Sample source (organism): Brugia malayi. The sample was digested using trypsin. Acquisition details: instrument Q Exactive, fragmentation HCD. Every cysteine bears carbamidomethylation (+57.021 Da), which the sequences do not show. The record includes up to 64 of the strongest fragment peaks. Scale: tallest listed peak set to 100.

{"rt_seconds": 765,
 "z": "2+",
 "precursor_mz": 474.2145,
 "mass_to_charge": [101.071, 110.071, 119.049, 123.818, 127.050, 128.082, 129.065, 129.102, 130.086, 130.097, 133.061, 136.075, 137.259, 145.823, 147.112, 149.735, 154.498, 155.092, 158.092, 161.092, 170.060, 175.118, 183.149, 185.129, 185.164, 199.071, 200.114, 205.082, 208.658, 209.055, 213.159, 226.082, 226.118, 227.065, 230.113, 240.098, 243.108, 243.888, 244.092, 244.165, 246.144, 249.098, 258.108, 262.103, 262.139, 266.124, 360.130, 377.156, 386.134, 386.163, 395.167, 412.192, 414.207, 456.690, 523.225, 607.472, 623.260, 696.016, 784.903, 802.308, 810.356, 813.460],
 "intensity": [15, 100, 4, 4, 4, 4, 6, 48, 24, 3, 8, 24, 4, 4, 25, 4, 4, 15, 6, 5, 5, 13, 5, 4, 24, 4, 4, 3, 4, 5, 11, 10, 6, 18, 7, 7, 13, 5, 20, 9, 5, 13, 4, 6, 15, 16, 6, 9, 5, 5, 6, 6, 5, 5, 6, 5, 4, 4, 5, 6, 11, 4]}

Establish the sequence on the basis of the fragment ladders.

The precursor's neutral mass is 946.414 Da, given m/z 474.2145 and charge 2+.

Reading the y ions from the C-terminus, with water plus a proton (19.018) as the start:
y1 147.112: +128.094 = K
y2 262.139: +115.027 = D
y 810.356: +548.217 = an open gap
Last y ion to whole peptide (MH+): 137.07 = H

b-ion series, N-terminus onward, starting at 1.007 (a proton):
b2 266.124: +265.117 = a gap consistent with H + Q
b3 395.167: +129.043 = E
b4 523.225: +128.058 = Q
Last b -> MH+ - H2O (whole peptide): 406.19 = an open gap

Between the cleavages of b 266.124 and y 810.356, by the precursor mass: 128.05 = Q
Between the cleavages of b 523.225 and y 262.139, by the precursor mass: 163.06 = Y

The peptide HQEQYDK is the match, with a theoretical mass of 946.414 Da.

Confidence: 0.98
Identified fragments: 110.071 -> imm. H; 129.102 -> y1-H2O; 147.112 -> y1; 130.086 -> y1-NH3; 136.075 -> imm. Y; 266.124 -> b2; 101.071 -> imm. Q; 262.139 -> y2; 249.098 -> b2-NH3; 810.356 -> y6; 377.156 -> b3-H2O; 523.225 -> b4; 395.167 -> b3; 386.163 -> internal QEQ